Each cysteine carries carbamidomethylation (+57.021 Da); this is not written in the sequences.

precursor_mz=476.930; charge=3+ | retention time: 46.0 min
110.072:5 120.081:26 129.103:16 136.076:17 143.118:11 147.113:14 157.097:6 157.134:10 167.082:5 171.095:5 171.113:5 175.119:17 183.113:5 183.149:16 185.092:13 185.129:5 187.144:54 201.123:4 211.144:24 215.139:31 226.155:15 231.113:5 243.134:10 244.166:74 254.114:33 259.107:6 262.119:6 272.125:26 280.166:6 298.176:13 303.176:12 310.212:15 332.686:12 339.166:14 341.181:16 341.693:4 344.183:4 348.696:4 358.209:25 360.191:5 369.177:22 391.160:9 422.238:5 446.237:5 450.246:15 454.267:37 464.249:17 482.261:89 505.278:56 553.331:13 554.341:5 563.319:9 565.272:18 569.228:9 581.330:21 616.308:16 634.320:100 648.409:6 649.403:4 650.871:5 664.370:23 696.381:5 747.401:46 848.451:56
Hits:
1. PSSPLVTLEFNPK - high
PTMs: none
Calculated mass: 1427.7660 Da
Explained intensity: 82%
Cleavages seen: 11 of 12
Measured neutral mass: 1427.768 Da
Ions assigned: {"634.320": "y5", "482.261": "b5", "244.166": "y2", "505.278": "y4", "848.451": "y7", "187.144": "internal-TL-CO", "747.401": "y6", "454.267": "a5", "254.114": "b3-H2O", "215.139": "internal-TL", "120.081": "immonium F", "272.125": "b3", "358.209": "y3", "211.144": "internal-PL", "664.370": "b7-H2O", "369.177": "b4", "581.330": "b6", "464.249": "b5-H2O", "129.103": "y1-H2O", "616.308": "y5-H2O", "341.181": "y3-NH3", "183.149": "internal-PL-CO", "310.212": "internal-PLV", "226.155": "y2-H2O", "147.113": "y1", "298.176": "internal-SPL", "185.092": "b2", "553.331": "a6", "243.134": "internal-LE", "391.160": "internal-EFN", "563.319": "b6-H2O", "280.166": "internal-SPL-H2O", "262.119": "internal-FN", "157.097": "a2", "167.082": "b2-H2O", "183.113": "internal-VT-H2O", "171.095": "y3-NH3^2", "344.183": "internal-TLE", "201.123": "internal-VT"}

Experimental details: The sample is from Homo sapiens. Protein cleavage by trypsin. Fragmentation | HCD.